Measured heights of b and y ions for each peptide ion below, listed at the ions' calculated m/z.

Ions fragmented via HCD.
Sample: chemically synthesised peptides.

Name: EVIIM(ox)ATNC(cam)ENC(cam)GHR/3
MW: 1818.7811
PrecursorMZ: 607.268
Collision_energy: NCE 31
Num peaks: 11
175.12 10 y_1+
229.12 9 b_2+
312.18 1 y_2+
342.20 4 b_3+
369.20 1 y_3+
386.66 1 y_6++
529.23 100 y_4+
772.32 1 y_6+
796.34 2 y_13++
823.34 1 b_14++
1046.39 3 y_8+

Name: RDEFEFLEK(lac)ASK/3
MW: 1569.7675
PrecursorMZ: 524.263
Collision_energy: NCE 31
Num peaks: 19
147.11 27 y_1+
234.14 20 y_2+
272.14 2 b_2+
305.18 23 y_3+
339.15 2 b_5++
374.22 10 y_6++
401.18 24 b_3+
447.75 2 y_7++
469.22 3 b_7++
505.30 25 y_4+
548.25 43 b_4+
634.34 71 y_5+
677.29 100 b_5+
712.84 2 b_11++
747.42 32 y_6+
824.36 49 b_6+
894.49 21 y_7+
937.44 8 b_7+
1066.48 4 b_8+

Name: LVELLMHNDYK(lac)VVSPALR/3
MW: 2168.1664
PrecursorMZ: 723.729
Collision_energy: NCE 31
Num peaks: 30
175.12 56 y_1+
213.16 34 b_2+
228.65 9 y_4++
288.20 5 y_2+
342.20 31 b_3+
359.24 2 y_3+
455.29 13 b_4+
456.29 46 y_4+
471.29 1 y_8++
543.32 95 y_5+
642.39 100 y_6+
714.86 5 b_11++
735.89 4 y_12++
741.46 74 y_7+
801.41 10 y_13++
836.47 10 b_7+
857.45 1 b_14++
914.49 6 y_15++
941.58 23 y_8+
950.51 1 b_8+
979.01 12 y_16++
1028.55 8 y_17++
1065.54 27 b_9+
1104.64 3 y_9+
1219.67 10 y_10+
1228.60 19 b_10+
1333.71 16 y_11+
1428.72 10 b_11+
1470.77 8 y_12+
1527.79 2 b_12+

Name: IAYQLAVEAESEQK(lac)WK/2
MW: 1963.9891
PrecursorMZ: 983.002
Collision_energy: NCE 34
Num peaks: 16
147.11 75 y_1+
185.13 46 b_2+
333.19 14 y_2+
348.19 42 b_3+
476.25 46 b_4+
533.31 27 y_3+
589.33 17 b_5+
661.37 35 y_4+
790.41 26 y_5+
877.44 48 y_6+
1006.48 18 y_7+
1077.52 66 y_8+
1206.56 100 y_9+
1305.63 60 y_10+
1376.67 83 y_11+
1489.75 42 y_12+

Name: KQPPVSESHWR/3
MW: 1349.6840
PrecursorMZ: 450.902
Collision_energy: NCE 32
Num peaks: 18
175.12 10 y_1+
181.10 1 y_2++
249.63 1 y_3++
257.16 1 b_2+
293.15 1 y_4++
354.21 1 b_3+
361.20 1 y_2+
427.22 1 b_8++
451.27 100 b_4+
498.26 1 y_3+
499.25 1 y_8++
547.77 3 y_9++
637.37 1 b_6+
714.33 1 y_5+
766.41 1 b_7+
801.36 2 y_6+
900.43 1 y_7+
997.48 1 y_8+

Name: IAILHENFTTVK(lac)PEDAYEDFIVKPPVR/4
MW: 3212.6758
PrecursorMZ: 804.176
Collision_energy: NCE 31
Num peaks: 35
175.12 100 y_1+
185.13 7 b_2+
186.12 2 y_3++
270.18 4 y_7+++
339.20 21 b_6++
396.22 2 b_7++
411.30 1 b_4+
468.29 83 y_4+
478.31 4 y_8++
520.28 10 b_9++
548.36 4 b_5+
592.31 44 y_15+++
594.31 3 b_15+++
596.39 24 y_5+
677.40 7 b_6+
695.46 13 y_6+
717.39 13 y_12++
759.40 16 y_19+++
774.91 16 y_13++
808.54 11 y_7+
840.42 10 b_21+++
887.95 97 y_15++
938.51 7 b_8+
955.61 10 y_8+
988.01 18 y_16++
1037.55 9 y_17++
1039.56 5 b_9+
1070.64 3 y_9+
1138.59 4 y_19++
1140.60 25 b_10+
1199.68 13 y_10+
1239.67 29 b_11+
1362.74 20 y_11+
1439.79 5 b_12+
1975.02 2 y_16+

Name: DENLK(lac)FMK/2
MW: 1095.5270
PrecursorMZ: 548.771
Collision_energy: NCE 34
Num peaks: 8
147.11 100 y_1+
245.08 65 b_2+
278.15 30 y_2+
359.12 23 b_3+
425.22 52 y_3+
625.34 71 y_4+
738.42 36 y_5+
852.46 81 y_6+

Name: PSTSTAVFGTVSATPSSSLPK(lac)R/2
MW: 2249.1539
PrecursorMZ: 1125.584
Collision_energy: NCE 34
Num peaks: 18
175.12 46 y_1+
185.09 23 b_2+
286.14 27 b_3+
373.17 16 b_4+
472.29 37 y_3+
545.26 39 b_6+
644.33 19 b_7+
759.44 21 y_6+
943.52 89 y_8+
1044.57 27 y_9+
1115.61 19 y_10+
1202.64 89 y_11+
1301.71 35 y_12+
1402.75 30 y_13+
1459.78 99 y_14+
1606.84 100 y_15+
1705.91 43 y_16+
1776.95 21 y_17+